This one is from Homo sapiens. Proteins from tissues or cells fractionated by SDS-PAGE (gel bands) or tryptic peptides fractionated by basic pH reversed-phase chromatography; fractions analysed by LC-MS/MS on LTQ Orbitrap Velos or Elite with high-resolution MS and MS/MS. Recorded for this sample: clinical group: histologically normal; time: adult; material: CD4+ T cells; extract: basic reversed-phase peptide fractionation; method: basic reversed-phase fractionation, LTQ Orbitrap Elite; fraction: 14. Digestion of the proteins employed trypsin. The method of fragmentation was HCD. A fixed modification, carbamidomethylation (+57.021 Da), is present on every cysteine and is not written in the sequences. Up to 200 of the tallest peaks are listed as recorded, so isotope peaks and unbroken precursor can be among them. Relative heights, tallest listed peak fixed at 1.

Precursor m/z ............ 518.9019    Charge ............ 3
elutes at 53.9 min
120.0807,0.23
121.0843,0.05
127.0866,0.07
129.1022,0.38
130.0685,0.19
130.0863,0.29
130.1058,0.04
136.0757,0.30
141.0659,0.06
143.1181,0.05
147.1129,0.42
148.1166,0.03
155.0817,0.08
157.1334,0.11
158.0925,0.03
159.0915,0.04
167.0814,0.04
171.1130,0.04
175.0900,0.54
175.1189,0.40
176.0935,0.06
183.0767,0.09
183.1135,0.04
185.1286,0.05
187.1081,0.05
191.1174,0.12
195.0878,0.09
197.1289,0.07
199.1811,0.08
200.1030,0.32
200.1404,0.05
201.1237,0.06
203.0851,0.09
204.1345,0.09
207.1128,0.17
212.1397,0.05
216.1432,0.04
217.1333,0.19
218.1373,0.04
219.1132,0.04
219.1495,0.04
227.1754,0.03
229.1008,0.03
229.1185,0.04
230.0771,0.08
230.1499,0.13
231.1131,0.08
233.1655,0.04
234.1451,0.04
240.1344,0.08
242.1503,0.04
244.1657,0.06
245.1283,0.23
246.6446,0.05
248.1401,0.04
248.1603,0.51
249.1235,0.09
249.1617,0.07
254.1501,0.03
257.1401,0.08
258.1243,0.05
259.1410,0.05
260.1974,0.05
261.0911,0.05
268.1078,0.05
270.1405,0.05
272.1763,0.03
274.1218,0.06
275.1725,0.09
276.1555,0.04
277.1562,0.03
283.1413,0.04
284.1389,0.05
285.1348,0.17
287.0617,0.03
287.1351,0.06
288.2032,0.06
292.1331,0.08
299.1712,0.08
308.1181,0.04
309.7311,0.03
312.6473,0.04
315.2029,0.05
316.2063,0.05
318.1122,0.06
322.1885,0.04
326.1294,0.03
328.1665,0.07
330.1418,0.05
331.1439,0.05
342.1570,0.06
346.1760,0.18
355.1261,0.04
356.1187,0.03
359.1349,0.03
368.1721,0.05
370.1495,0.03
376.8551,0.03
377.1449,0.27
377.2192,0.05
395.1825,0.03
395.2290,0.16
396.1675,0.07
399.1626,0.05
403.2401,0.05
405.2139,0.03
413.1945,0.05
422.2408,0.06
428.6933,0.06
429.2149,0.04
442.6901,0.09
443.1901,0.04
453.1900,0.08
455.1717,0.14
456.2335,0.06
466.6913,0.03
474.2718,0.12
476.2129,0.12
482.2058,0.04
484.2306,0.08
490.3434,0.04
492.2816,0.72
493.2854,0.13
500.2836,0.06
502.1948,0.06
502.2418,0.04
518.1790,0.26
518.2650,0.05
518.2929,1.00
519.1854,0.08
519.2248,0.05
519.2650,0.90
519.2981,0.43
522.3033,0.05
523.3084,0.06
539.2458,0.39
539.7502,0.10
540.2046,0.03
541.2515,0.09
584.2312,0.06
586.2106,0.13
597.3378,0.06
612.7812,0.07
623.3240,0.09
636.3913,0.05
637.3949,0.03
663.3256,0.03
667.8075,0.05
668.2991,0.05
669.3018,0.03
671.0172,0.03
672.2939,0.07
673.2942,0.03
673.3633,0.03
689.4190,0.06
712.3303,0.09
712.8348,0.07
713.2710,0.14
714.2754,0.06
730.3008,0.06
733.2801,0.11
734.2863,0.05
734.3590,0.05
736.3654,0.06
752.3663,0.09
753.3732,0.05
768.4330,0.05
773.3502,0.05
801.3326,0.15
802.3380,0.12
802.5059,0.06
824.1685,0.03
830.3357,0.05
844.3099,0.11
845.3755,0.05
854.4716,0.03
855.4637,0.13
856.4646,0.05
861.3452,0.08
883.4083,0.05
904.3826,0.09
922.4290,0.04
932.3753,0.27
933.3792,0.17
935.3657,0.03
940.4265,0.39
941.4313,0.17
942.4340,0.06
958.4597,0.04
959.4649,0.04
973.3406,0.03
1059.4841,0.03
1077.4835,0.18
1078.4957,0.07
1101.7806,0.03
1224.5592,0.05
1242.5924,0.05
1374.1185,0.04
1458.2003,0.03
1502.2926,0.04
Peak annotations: 492.28 y_4 | 175.09 a_2 | 248.16 y_2 | 147.11 y_1 | 539.25 y_9++ | 940.43 y_8 | 129.10 y_1-H2O | 200.10 internal-AQ | 130.09 y_1-NH3 | 932.38 b_8 | 245.13 internal-PF | 120.08 immonium F | 217.13 internal-PF-CO | 1077.48 y_9 | 346.18 internal-PFT | 285.13 internal-FH | 941.43 y_8 13C | 933.38 b_8 13C | 395.23 y_3 | 455.17 internal-HGME | 230.15 y_2-H2O | 493.29 y_4 13C | 474.27 y_4-H2O | 539.75 y_9++ 13C | 752.37 y_6 | 249.12 internal-FT | 203.09 b_2 | 623.32 y_5 | 195.09 internal-HG | 904.38 a_8 | 712.33 y_12++ | 231.11 internal-FT-H2O | 257.14 internal-FH-CO | 484.23 internal-AQFH | 712.83 y_12++ 13C | 328.17 internal-PFT-H2O | 249.16 y_2 13C | 1078.50 y_9 13C | 612.78 y_10++ | 672.29 b_6 | 942.43 y_8 13C2 | 318.11 internal-GME | 176.09 a_2 13C | 342.16 internal-FHG | 883.41 y_7 | 667.81 y_11-H2O++ | 668.30 y_11-NH3++ | 246.64 y_4++ | 734.36 y_6-H2O | 331.14 b_3 | 753.37 y_6 13C | 1224.56 y_10 | 368.17 y_6-NH3++ | 121.08 immonium F 13C | 261.09 internal-ME | 377.22 y_3-H2O | 413.19 internal-QFH | 218.14 internal-PF-CO 13C | 130.11 y_1-H2O 13C | 326.13 internal-HGM | 229.10 internal-MP | 673.29 b_6 13C | 466.69 b_8++ | 1059.48 y_9-H2O | 148.12 y_1 13C
Proposed peptide: MAQFHGMEMPFTK
ID confidence: near certain
Not ruled out: -
PTMs: none
Formula: C69H103N17O18S3
Monoisotopic mass: 1553.6829 Da
Mass error: +0.6 ppm
Backbone bonds with an ion: 12 of 12
Taxon: Homo sapiens
Measured neutral mass: 1553.684 Da
Stretches of unproven order: none